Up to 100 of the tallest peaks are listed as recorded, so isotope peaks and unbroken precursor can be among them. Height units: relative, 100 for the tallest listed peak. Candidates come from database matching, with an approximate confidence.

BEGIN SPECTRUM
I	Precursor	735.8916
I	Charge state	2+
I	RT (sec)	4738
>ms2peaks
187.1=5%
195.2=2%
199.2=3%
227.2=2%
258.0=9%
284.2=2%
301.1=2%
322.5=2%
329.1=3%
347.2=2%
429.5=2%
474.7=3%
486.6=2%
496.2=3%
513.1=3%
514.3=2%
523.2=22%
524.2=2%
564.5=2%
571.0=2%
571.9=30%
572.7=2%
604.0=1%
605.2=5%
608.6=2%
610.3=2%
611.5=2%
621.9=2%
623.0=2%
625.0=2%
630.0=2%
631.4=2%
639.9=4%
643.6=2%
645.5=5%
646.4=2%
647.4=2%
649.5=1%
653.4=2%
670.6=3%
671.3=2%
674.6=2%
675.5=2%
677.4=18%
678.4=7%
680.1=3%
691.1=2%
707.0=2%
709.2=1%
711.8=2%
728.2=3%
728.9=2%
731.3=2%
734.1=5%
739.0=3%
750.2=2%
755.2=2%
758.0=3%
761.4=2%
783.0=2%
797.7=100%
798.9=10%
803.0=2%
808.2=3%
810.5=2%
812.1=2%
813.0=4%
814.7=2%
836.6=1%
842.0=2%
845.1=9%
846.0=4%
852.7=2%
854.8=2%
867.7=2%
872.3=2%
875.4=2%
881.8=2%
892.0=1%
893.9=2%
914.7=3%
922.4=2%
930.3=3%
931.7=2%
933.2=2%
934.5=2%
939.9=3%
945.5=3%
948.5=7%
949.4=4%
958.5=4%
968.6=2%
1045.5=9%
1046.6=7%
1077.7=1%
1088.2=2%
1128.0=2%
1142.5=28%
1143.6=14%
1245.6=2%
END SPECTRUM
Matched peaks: 948.5: y7, 474.7: y7²⁺, 1045.5: y8, 1142.5: y9, 571.9: y9²⁺, 187.1: b2, 258.0: b3, 329.1: b4, 523.2: b6, 301.1: a4, 524.2: b6 iso1, 949.4: y7 iso1, 1046.6: y8 iso1, 1143.6: y9 iso1
Candidate peptides:
- GEAAPPPTWLYLR (prob. 99%)
PTMs: none; Molecular formula: C70H103N17O18; Calculated mass: 1469.7667 Da; Explained intensity: 31%; Protein: Peptidase, M20/M25/M40 family (HMPREF0389_01356, D6GTB8); Neutral mass: 1469.769 Da

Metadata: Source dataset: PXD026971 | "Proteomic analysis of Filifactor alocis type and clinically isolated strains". Material from Filifactor alocis was analysed. Experimental condition: material: cells; medium: fastidious anaerobe agar; time: 3 days; extract: tryptic digest (PreOmics iST). Proteolysis was carried out with trypsin. Spectra were recorded on Orbitrap Fusion using HCD fragmentation. Fragment masses are of low resolution, good to about 0.5 m/z.